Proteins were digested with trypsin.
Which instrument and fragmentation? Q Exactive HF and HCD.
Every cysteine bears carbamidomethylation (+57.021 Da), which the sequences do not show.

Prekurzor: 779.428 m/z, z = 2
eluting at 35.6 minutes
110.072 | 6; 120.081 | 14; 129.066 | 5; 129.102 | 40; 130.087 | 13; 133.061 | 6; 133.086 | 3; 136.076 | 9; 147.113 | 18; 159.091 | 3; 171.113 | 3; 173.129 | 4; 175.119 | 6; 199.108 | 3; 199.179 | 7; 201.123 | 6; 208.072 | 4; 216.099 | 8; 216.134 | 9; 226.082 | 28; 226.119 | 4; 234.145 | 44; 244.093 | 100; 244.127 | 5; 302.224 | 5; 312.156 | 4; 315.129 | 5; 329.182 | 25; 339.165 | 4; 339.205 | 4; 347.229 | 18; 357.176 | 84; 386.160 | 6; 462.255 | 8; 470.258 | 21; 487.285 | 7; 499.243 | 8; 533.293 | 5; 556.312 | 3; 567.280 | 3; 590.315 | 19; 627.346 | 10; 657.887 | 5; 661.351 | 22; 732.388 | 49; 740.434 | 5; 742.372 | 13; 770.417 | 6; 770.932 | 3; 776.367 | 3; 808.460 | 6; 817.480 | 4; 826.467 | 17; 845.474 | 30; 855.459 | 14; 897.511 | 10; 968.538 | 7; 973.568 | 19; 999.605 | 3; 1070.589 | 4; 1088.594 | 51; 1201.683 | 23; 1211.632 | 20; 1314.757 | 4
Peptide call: (fo)-SQLIDKIAAGADISK 65% / S(fo)QLIDKIAAGADISK 20%
Ions assigned, assuming the first:
110.072 | 6 (unknown); 120.081 | 14 (unknown); 129.066 | 5 (AG internal); 129.102 | 40 (y1-H2O+); 130.087 | 13 (y1-NH3+); 133.061 | 6 (unknown); 133.086 | 3 (unknown); 136.076 | 9 (unknown); 147.113 | 18 (y1+); 159.091 | 3 (unknown); 171.113 | 3 (unknown); 173.129 | 4 (IS-CO internal); 175.119 | 6 (unknown); 199.108 | 3 (unknown); 199.179 | 7 (unknown); 201.123 | 6 (IS internal); 208.072 | 4 (unknown); 216.099 | 8 (a2+); 216.134 | 9 (y2-H2O+); 226.082 | 28 (b2-H2O+); 226.119 | 4 (unknown); 234.145 | 44 (y2+); 244.093 | 100 (b2+); 244.127 | 5 (DK internal); 302.224 | 5 (unknown); 312.156 | 4 (unknown); 315.129 | 5 (AGAD internal); 329.182 | 25 (a3+); 339.165 | 4 (b3-H2O+); 339.205 | 4 (unknown); 347.229 | 18 (y3+); 357.176 | 84 (b3+); 386.160 | 6 (unknown); 462.255 | 8 (y4+); 470.258 | 21 (b4+); 487.285 | 7 (y10++); 499.243 | 8 (unknown); 533.293 | 5 (y5+); 556.312 | 3 (unknown); 567.280 | 3 (b5-H2O+); 590.315 | 19 (y6+); 627.346 | 10 (unknown); 657.887 | 5 (y13++); 661.351 | 22 (y7+); 732.388 | 49 (y8+); 740.434 | 5 (unknown); 742.372 | 13 (unknown); 770.417 | 6 (parent-H2O++); 770.932 | 3 (unknown); 776.367 | 3 (unknown); 808.460 | 6 (b7-H2O+); 817.480 | 4 (unknown); 826.467 | 17 (b7+); 845.474 | 30 (y9+); 855.459 | 14 (unknown); 897.511 | 10 (b8+); 968.538 | 7 (b9+); 973.568 | 19 (y10+); 999.605 | 3 (unknown); 1070.589 | 4 (y11-H2O+); 1088.594 | 51 (y11+); 1201.683 | 23 (y12+); 1211.632 | 20 (b12+); 1314.757 | 4 (y13+)